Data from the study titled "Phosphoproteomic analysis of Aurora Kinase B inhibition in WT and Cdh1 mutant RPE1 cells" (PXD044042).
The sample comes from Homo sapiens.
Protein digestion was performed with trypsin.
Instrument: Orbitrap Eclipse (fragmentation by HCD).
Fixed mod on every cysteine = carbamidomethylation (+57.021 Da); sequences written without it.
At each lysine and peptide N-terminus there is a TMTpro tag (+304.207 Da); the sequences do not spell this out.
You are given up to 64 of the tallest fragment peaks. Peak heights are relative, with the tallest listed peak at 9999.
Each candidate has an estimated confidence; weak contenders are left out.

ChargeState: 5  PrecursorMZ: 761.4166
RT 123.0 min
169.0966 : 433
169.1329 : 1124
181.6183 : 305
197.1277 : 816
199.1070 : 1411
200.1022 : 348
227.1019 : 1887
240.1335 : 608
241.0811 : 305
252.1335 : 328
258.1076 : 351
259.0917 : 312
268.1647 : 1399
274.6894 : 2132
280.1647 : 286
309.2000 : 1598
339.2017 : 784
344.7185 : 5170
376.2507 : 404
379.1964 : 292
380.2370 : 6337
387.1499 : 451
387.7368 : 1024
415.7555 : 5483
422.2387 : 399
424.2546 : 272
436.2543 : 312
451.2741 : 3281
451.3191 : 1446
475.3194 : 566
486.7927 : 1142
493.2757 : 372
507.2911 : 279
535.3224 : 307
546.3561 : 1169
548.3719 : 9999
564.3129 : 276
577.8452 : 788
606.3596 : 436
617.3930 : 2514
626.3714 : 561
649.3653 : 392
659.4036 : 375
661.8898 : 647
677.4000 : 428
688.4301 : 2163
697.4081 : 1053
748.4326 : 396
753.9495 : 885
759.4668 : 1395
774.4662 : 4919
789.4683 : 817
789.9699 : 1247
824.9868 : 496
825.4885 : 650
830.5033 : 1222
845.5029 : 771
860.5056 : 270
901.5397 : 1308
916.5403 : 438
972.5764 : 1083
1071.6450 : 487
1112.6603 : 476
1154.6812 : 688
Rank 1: AVAAAAAAAVT(ph)PAAIAAATTTLAQEEPVAAPEPK
Certainty: confident
Could also be: none close
Formula: C153[13C]14H279N38[15N]4O55P | Calculated mass: 3802.0415 Da | Mass error: +1.4 ppm | Bond coverage: 16 of 33 | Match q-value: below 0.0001 | Measured neutral mass: 3802.047 Da | Order not shown by the fragments: T11-E26, P27-V28, P31-E32
Labelled peaks: 169.0966 [int. PA] | 169.1329 [int. PV-CO] | 197.1277 [int. PV] | 199.1070 [int. EP-CO] | 200.1022 [int. AQ] | 227.1019 [int. EP] | 240.1335 [int. PAA] | 241.0811 [int. EE-H2O] | 258.1076 [int. QE] | 259.0917 [int. EE] | 268.1647 [int. PVA] | 274.6894 [y2 2+] | 339.2017 [int. PVAA] | 376.2507 [b1] | 387.1499 [int. QEE] | 387.7368 [y4 2+] | 424.2546 [int. PAAIA] | 436.2543 [int. PVAAP] | 451.3191 [y1] | 475.3194 [b2] | 546.3561 [b3] | 548.3719 [y2] | 617.3930 [b4] | 659.4036 [y3-H2O] | 688.4301 [b5] | 759.4668 [b6] | 774.4662 [y4] | 830.5033 [b7] | 845.5029 [y5] | 901.5397 [b8] | 916.5403 [y6] | 972.5764 [b9] | 1071.6450 [b10] | 1112.6603 [y8] | 1154.6812 [b11-H3PO4]